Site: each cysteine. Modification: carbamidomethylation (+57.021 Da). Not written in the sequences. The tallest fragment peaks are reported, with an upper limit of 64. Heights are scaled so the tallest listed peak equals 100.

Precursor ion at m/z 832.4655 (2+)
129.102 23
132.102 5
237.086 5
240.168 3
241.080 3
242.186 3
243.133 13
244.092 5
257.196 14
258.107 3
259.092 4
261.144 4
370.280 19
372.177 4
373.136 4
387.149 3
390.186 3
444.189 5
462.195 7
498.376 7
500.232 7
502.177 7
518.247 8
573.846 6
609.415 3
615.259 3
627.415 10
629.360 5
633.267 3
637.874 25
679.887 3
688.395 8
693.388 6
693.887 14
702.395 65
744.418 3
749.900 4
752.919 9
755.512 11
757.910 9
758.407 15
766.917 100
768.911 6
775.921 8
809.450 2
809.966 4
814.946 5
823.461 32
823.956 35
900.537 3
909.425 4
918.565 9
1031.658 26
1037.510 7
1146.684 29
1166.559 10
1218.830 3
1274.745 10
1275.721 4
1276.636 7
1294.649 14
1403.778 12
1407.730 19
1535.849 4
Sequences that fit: {"KKIKEKYIDQEEL": "very strong, 99%"}
Error: -1.7 ppm
Bonds covered: 11 of 12
Precursor neutral mass: 1662.916 Da
Order not fixed by the main ion series: none
Fragment ions:
766.917,b12++
702.395,b11++
823.956,precursor-NH3++
823.461,precursor-H2O++
1146.684,b9
1031.658,b8
637.874,b10++
1407.730,y11
370.280,b3
758.407,b12-NH3++
693.887,b11-NH3++
257.196,b2
1294.649,y10
243.133,y2-H2O
1403.778,b11
755.512,b6
1274.745,b10
627.415,b5
1166.559,y9
918.565,b7
757.910,b12-H2O++
518.247,y4
1037.510,y8
498.376,b4
500.232,y4-H2O
1276.636,y10-H2O
502.177,int DQEE
693.388,b11-H2O++
573.846,b9++
132.102,y1
244.092,int DQ
629.360,b10-NH3++
261.144,y2
372.177,y3-H2O
373.136,int DQE
259.092,int EE
909.425,y7
240.168,b2-NH3
633.267,y5
387.149,int QEE
242.186,int KI
615.259,y5-H2O
241.080,int EE-H2O
258.107,int QE
390.186,y3

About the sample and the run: The sample comes from Homo sapiens. Fragmentation was carried out by HCD.